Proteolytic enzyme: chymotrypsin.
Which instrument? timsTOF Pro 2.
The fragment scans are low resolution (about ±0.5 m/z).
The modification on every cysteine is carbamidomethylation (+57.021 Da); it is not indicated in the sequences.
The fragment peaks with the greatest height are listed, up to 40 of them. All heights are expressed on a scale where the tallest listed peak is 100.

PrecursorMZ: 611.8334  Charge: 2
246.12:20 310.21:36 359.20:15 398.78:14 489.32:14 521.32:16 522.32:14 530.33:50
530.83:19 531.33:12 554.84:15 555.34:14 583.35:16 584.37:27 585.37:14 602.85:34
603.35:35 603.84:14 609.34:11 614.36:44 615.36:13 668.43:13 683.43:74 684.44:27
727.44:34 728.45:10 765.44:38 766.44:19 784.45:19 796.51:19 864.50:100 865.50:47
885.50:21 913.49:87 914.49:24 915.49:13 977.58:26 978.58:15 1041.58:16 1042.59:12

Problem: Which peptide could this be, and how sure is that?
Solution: GGMIVRIGEKY
Confidence in the match: 0.99

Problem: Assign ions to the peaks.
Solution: b3 246.12, y2 310.21, b4 359.20, y8^2+ 489.32, b10^2+ 521.32, y9^2+ 554.84, y10^2+ 583.35, prec-18^2+ 602.85, y5 609.34, b6 614.36, b6 M+1 615.36, b7 727.44, b7 M+1 728.45, y6 765.44, b8 784.45, y7 864.50, y7 M+1 865.50, a9 885.50, b9 913.49, b9 M+1 914.49, y8 977.58, y8 M+1 978.58, b10 1041.58, b10 M+1 1042.59

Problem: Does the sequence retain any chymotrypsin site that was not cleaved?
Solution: None.